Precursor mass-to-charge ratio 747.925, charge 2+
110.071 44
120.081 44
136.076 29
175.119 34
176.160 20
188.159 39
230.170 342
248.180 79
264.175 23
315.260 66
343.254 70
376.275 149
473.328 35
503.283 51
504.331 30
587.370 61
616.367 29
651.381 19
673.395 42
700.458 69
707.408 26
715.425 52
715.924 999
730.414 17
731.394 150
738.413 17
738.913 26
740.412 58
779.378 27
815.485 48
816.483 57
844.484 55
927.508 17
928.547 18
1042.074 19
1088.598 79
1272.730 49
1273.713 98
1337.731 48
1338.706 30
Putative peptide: [TMT6plex]-IC[Carbamidomethyl]LDIM[Oxidation]QK[TMT6plex]
Posterior probability: 99%
Matched intensity: 72% | Cleavages seen: 7 of 7 | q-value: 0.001 | Source protein: Vigilin (HDLBP, P81021) | Residues: 102-109 | Taxon: Gallus gallus | Precursor neutral mass: 1493.835 Da
Fragment matches: 230.170 whole tag, 315.260 a1, 343.254 b1, 376.275 y1, 503.283 b2, 504.331 y2, 587.370 y3-CH4SO, 616.367 b3, 700.458 y4-CH4SO, 715.924 prec-CH4SO++, 731.394 b4, 738.913 prec-H2O++, 815.485 y5-CH4SO, 816.483 a5, 844.484 b5, 1088.598 y7-CH4SO

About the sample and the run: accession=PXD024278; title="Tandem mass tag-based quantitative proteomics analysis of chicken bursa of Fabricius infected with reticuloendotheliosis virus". Sample source (organism): Gallus gallus. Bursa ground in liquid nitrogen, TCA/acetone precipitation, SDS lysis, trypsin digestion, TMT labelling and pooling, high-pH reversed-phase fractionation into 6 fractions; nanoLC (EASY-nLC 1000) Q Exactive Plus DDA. Sample conditions: strain: specific-pathogen-free chicken; material: bursa of Fabricius; fraction: 8. Digestion of the proteins employed trypsin. Setup: Q Exactive Plus, HCD.